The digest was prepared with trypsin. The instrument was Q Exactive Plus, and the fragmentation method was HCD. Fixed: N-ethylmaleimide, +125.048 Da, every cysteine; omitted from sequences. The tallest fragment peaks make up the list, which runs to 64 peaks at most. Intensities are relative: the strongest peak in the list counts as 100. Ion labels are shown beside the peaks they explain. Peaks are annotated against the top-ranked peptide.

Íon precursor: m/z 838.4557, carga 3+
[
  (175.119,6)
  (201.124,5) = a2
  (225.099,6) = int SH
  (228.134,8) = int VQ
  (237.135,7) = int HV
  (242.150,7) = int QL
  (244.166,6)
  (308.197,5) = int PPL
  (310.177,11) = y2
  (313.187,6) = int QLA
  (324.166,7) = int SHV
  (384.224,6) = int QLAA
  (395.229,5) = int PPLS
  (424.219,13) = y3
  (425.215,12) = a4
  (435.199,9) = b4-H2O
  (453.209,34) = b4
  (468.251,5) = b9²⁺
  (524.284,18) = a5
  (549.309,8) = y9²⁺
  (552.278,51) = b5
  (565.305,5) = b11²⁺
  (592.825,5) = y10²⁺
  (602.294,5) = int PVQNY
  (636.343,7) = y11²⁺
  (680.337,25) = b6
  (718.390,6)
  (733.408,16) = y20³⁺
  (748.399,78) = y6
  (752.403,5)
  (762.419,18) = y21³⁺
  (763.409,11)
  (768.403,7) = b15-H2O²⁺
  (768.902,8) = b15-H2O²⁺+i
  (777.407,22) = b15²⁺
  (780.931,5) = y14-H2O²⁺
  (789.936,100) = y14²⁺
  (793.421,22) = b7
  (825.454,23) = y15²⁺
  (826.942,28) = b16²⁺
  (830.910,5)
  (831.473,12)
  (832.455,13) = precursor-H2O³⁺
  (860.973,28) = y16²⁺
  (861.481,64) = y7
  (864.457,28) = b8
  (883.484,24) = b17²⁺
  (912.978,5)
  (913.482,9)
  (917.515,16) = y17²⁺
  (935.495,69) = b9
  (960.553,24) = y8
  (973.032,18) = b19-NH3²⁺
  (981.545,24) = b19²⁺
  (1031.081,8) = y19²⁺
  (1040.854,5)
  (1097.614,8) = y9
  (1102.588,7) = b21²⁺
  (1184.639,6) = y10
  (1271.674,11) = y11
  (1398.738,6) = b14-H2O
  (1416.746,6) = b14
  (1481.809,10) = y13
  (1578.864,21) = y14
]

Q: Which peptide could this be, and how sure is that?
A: DLSHVQLAAPPLSSHVIPVQNYK, very strong, 99%